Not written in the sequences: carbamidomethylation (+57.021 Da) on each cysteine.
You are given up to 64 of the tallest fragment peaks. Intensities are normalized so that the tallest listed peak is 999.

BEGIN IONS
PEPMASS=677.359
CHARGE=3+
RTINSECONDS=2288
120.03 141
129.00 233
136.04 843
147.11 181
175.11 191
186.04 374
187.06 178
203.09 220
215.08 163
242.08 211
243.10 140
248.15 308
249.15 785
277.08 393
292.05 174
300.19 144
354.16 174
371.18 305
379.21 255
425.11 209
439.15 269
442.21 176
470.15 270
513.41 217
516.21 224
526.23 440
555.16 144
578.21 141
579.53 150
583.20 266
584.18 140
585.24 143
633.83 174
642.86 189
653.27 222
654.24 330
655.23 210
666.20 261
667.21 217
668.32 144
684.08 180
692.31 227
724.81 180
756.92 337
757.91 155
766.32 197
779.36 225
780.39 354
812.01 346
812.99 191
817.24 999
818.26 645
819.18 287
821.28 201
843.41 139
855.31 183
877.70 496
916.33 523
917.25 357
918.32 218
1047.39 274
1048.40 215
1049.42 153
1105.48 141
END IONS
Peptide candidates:
  LYLQEVEEM[Oxidation]LLHLVER (0.99)
Modifications: oxidation on M9 | Monoisotopic mass: 2029.0554 Da | Intensity explained: 26% | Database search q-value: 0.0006 | Protein: DNA ligase (DNAlig3, Q9VG84) | Protein positions: 143-158 | Taxon: Drosophila melanogaster | Measured neutral mass: 2029.055 Da
Peak labels: immonium Y 136.04, a2 249.15, y14++ 877.70, b2 277.08, y12++ 756.92, y11++ 692.31, y4 516.21, y5 653.27, y13++ 821.28, y6 766.32, y1 175.11, y10++ 642.86, y9++ 578.21

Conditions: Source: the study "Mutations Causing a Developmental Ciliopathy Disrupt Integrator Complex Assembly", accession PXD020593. The study's record names Drosophila melanogaster and Homo sapiens. Proteins were digested with trypsin. The mass spectrometer was Orbitrap Fusion. The fragment scans are low resolution (about ±0.5 m/z).